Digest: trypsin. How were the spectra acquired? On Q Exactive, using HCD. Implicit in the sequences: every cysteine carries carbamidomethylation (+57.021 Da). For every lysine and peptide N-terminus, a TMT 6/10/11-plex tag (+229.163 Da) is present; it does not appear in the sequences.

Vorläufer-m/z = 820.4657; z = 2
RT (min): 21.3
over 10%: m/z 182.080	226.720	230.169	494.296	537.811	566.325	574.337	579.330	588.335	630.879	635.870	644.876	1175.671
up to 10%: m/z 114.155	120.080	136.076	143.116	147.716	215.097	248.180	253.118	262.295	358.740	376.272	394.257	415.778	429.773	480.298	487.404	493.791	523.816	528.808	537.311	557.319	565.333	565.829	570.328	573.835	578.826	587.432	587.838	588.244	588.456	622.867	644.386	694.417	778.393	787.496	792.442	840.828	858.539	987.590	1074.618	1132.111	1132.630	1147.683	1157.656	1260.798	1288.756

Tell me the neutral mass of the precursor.
A neutral mass of 1638.917 Da follows from (m/z − 1.00728) × 2.

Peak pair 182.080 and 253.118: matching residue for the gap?
They sit 71.038 apart, and that matches alanine (A) (residue mass 71.037).

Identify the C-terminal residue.
Residue: tyrosine (Y).

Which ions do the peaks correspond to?
* 182.080 = y1
* 253.118 = y2
* 566.325 = y5
* 587.432 = b1
* 787.496 = b3
* 858.539 = b4
* 987.590 = b5
* 494.296 = b5 2+
* 1074.618 = b6
* 537.811 = b6 2+
* 1175.671 = b7
* 588.335 = b7 2+
* 1288.756 = b8
* 644.876 = b8 2+
* 694.417 = b9 2+
* 528.808 = b6-H2O 2+
* 1157.656 = b7-H2O
* 579.330 = b7-H2O 2+
* 635.870 = b8-H2O 2+
* 1147.683 = a7
* 136.076 = Y immonium
* 230.169 = cleaved tag

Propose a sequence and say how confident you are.
#1 KEAAESTLVAY (99%)

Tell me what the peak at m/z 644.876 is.
The ion b8 2+ gives the peak at m/z 644.876; it corresponds to the first 8 residues (KEAAESTL), charge 2+.

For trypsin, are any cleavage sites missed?
Count: 1. Location: after K1.

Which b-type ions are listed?
b1, b3, b4, b5, b6, b7, b8 and b9.

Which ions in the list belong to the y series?
y1, y2 and y5.